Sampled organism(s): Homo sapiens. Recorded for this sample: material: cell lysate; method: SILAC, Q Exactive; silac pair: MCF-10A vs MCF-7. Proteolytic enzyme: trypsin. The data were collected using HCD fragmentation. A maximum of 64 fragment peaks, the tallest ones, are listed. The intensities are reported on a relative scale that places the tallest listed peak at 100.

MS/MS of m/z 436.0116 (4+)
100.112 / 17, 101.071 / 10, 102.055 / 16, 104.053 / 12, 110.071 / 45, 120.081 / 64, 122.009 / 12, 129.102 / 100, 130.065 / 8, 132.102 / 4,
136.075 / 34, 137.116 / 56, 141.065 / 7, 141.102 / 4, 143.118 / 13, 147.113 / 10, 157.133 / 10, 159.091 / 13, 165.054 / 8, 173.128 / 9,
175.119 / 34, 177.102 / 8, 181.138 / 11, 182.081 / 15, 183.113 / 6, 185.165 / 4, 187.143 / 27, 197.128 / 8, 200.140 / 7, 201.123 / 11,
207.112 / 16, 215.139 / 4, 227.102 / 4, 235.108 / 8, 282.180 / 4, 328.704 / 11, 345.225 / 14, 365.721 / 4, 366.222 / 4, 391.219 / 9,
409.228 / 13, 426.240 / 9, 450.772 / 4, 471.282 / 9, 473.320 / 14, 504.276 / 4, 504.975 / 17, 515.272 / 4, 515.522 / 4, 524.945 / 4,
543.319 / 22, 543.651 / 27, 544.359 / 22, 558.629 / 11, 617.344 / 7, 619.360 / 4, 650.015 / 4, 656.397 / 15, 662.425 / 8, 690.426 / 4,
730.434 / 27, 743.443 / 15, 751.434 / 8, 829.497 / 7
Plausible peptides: {"IDTRLNKAVWAKGIR": "confident"}
Molecular formula: C78H133N25O20 | Intensity explained: 23% | Bond coverage: 9 of 14 | Residues the ladder does not order: T3-K7, G13-I14
Identified fragments: 159.09: imm. W | 175.12: y1 | 201.12: a2 | 345.23: y3 | 365.72: y6(2+) | 450.77: y8(2+) | 473.32: y4 | 504.98: y13(3+) | 543.32: y14(3+) | 543.65: y14(3+) iso1 | 544.36: y5 | 730.43: y6 | 829.50: y7